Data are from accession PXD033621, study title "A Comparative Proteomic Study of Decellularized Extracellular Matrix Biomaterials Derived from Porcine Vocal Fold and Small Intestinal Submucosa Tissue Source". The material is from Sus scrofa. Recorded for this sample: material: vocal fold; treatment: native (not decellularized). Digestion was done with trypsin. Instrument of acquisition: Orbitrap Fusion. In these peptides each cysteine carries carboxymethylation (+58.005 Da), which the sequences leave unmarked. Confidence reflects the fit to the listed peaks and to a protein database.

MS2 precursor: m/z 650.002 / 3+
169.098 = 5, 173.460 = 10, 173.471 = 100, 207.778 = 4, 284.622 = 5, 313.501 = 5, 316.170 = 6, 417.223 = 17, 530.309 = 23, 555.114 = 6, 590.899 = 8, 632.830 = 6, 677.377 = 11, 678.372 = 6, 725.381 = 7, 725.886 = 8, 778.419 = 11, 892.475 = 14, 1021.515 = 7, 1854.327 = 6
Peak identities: 530.309: y5; 417.223: y4; 892.475: y8; 677.377: y6; 778.419: y7; 725.886: y13(2+) iso1; 725.381: y13(2+); 1021.515: y9; 632.830: y11-17(2+)
Assignment: DGVGGLPAFLENTFIGNAR
Reliability: 90%
Not ruled out: none
Mods: none | Bonds covered: 7 of 18 | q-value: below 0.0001 | Neutral mass: 1946.984 Da